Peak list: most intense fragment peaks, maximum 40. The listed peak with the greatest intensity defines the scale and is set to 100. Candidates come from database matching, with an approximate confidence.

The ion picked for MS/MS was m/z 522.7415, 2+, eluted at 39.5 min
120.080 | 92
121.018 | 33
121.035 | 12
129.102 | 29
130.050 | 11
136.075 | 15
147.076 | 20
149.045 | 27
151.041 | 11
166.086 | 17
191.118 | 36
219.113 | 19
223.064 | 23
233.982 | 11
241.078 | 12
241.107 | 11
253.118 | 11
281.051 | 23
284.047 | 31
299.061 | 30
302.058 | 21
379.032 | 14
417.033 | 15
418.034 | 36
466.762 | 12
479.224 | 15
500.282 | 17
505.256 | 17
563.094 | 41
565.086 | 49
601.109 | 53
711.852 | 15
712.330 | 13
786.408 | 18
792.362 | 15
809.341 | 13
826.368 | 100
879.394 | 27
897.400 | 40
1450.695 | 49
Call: FANSRDTSF
Est. probability: 99%
Mods: none
Chemical formula: C45H65N13O16
Theoretical neutral mass: 1043.4672 Da
Error: +1.2 ppm
Order not fixed by the main ion series: S4-T7
Annotation:
120.080 | 92 (F immonium)
121.018 | 33 (?)
121.035 | 12 (?)
129.102 | 29 (?)
130.050 | 11 (?)
136.075 | 15 (?)
147.076 | 20 (?)
149.045 | 27 (?)
151.041 | 11 (?)
166.086 | 17 (y1)
191.118 | 36 (a2)
219.113 | 19 (b2)
223.064 | 23 (?)
233.982 | 11 (?)
241.078 | 12 (?)
241.107 | 11 (?)
253.118 | 11 (y2)
281.051 | 23 (?)
284.047 | 31 (?)
299.061 | 30 (?)
302.058 | 21 (?)
379.032 | 14 (?)
417.033 | 15 (?)
418.034 | 36 (?)
466.762 | 12 (?)
479.224 | 15 (?)
500.282 | 17 (?)
505.256 | 17 (?)
563.094 | 41 (?)
565.086 | 49 (?)
601.109 | 53 (?)
711.852 | 15 (?)
712.330 | 13 (y6)
786.408 | 18 (?)
792.362 | 15 (b7)
809.341 | 13 (y7-NH3)
826.368 | 100 (y7)
879.394 | 27 (b8)
897.400 | 40 (y8)
1450.695 | 49 (?)

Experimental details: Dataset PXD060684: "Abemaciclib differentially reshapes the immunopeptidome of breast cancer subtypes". Sample source (organism): Homo sapiens. Sample details: strain: CAMA-1; material: cell line; health: breast adenocarcinoma (HR+); treatment: abemaciclib. These are peptides measured without any protease digest. Instrument = LTQ FT.